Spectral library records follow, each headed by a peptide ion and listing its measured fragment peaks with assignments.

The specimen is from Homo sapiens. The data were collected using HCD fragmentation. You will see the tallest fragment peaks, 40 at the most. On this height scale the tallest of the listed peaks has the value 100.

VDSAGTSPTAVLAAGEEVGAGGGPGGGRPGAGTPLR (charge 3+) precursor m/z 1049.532
110.0718:4%
175.1195:5% = y1+
187.1082:4% = a2+
215.1033:12% = b2+
256.0933:4%
284.1246:10% = b3-H2O+
299.1355:5%
302.1354:8% = b3+
331.1255:5% = DSAG internal
355.1618:6% = b4-H2O+
369.2137:4% = PTAV internal
414.1629:7%
483.1859:3%
502.2281:5%
513.2322:6% = b6-H2O+
582.2525:6%
600.2637:10% = b7-H2O+
618.2728:4% = b7+
746.3945:6% = y18++
768.4387:4% = y8+
795.9297:5% = y19++
860.4509:6% = y20++
953.4822:21% = y22++
989.0005:23% = y23++
998.9750:4%
1024.5194:27% = y24++
1036.0072:5%
1037.5232:3%
1039.9889:4%
1081.0613:37% = y25++
1130.5968:20% = y26++
1166.1162:11% = y27++
1216.6393:7% = y28++
1265.1659:100% = y29++
1308.6835:44% = y30++
1359.2061:12% = y31++
1378.7135:5% = y32-H2O++
1387.7170:28% = y32++
1423.2379:5% = y33++
1466.7567:4% = y34++
Assignment confidence: very strong

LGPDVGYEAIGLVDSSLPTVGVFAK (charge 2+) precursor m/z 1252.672
213.0875:21% = PD internal
218.1497:9% = y2+
230.1136:8%
270.1090:20% = GPD internal
312.1568:9% = PDV internal
337.1868:12%
341.1823:16%
365.2200:29% = y3+
369.1767:15% = GPDV internal
383.1931:18% = b4+
436.2601:10%
437.2416:10%
454.2666:34% = a5+
482.2619:14% = b5+
521.3115:49% = y5+
534.2557:9%
620.3790:14% = y6+
684.3317:9% = b7-H2O+
702.3488:10% = b7+
732.3210:12%
789.3399:9%
813.3763:10% = b8-H2O+
818.4780:100% = y8+
831.3826:11% = b8+
884.4149:16% = b9-H2O+
902.4265:36% = b9+
931.5605:13% = y9+
997.4993:9% = b10-H2O+
1015.5085:25% = b10+
1018.5954:10% = y10+
1105.6246:25% = y11+
1185.6266:9% = b12+
1220.6528:40% = y12+
1319.7217:35% = y13+
1432.8024:13% = y14+
1489.8267:77% = y15+
1602.9138:20% = y16+
1673.9503:15% = y17+
1802.9968:11% = y18+
2023.0729:12% = y20+
Assignment confidence: very strong

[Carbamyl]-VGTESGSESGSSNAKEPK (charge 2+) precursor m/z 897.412
102.0552:21% = imm(E)
115.0868:31% = a1+
129.1024:46% = y1-H2O+
131.0815:9% = GT-CO internal
141.0659:15% = GT-H2O internal
143.0814:32% = b1+
147.1130:16% = y1+
159.0763:16% = GT internal
200.1031:23% = b2+
213.0872:9% = TE-H2O internal
226.1553:20% = y2-H2O+
231.0970:10% = TE internal
240.1343:16%
244.1654:100% = y2+
270.1084:22%
283.1398:40% = b3-H2O+
301.1501:20% = b3+
343.1247:12%
355.1971:30% = y3-H2O+
357.1409:11%
373.2078:10% = y3+
412.1837:27% = b4-H2O+
430.1981:10%
501.3034:14% = y4+
674.3077:11% = y14-NH3++
682.8180:12% = y14++
761.3433:14%
826.3725:13% = y17++
826.8730:17% = y17++ isotope
860.4432:10% = y8+
875.9117:10%
917.4683:24% = y9+
1004.5021:35% = y10+
1034.4353:10%
1121.4728:10%
1133.5465:15% = y11+
1220.5798:15% = y12+
1226.5216:13%
1277.5938:18% = y13+
1364.6278:21% = y14+
Assignment confidence: very strong

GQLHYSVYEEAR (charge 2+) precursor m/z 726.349
110.0715:26% = imm(H)
169.0606:8% = b2-NH3+
175.1189:9% = y1+
186.0871:40% = b2+
223.1548:8% = LH-CO internal
234.1236:3%
246.1557:27% = y2+
251.1499:11% = LH internal
259.1762:5%
273.1346:6% = HY-CO internal
299.1708:6% = b3+
301.1286:10% = HY internal
375.1975:6% = y3+
391.2072:6%
408.2346:18% = a4+
414.2128:5% = LHY internal
419.2034:3% = b4-NH3+
436.2297:31% = b4+
504.2414:5% = y4+
568.2593:6% = y9-H2O++
571.2999:12% = a5+
577.2673:56% = y9++
599.2930:18% = b5+
633.8101:14% = y10++
667.3034:18% = y5+
686.3250:6% = b6+
708.8289:6%
717.3392:6% = prec-H2O++
717.8381:8% = prec-NH3++
766.3710:13% = y6+
785.3891:4% = b7+
853.4031:77% = y7+
914.4894:5%
998.4547:3% = y8-H2O+
1016.4670:100% = y8+
1077.4893:3% = b9+
1153.5248:36% = y9+
1206.5514:5% = b10+
1207.5364:3%
1266.6115:10% = y10+
Assignment confidence: very strong

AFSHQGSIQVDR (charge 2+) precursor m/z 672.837
110.0718:28% = imm(H)
120.0809:8% = imm(F)
155.0932:4%
164.0820:5%
175.1193:30% = y1+
179.0929:2%
191.1186:12% = a2+
197.1036:10% = SH-CO internal
207.0879:3% = SH-H2O internal
208.0719:2%
219.1133:8% = b2+
225.0984:26% = SH internal
266.1245:10% = HQ internal
290.1458:6% = y2+
353.1575:11% = SHQ internal
389.2148:6% = y3+
397.1991:8%
415.2099:11% = a4+
425.1940:7% = b4-H2O+
443.2052:13% = b4+
460.2299:11%
502.7482:12%
517.2749:12% = y4+
520.2680:38% = y9++
534.7696:2%
546.2675:3%
554.7780:7% = y10-H2O++
563.7838:26% = y10++
571.2645:18% = b5+
630.3632:10% = y5+
663.8313:8% = prec-H2O++
664.3287:12% = prec-NH3++
717.3864:11% = y6+
774.4113:100% = y7+
884.4604:6% = y8-H2O+
885.4440:25% = y8-NH3+
886.4295:3%
902.4698:74% = y8+
1039.5231:15% = y9+
1126.5610:14% = y10+
Assignment confidence: very strong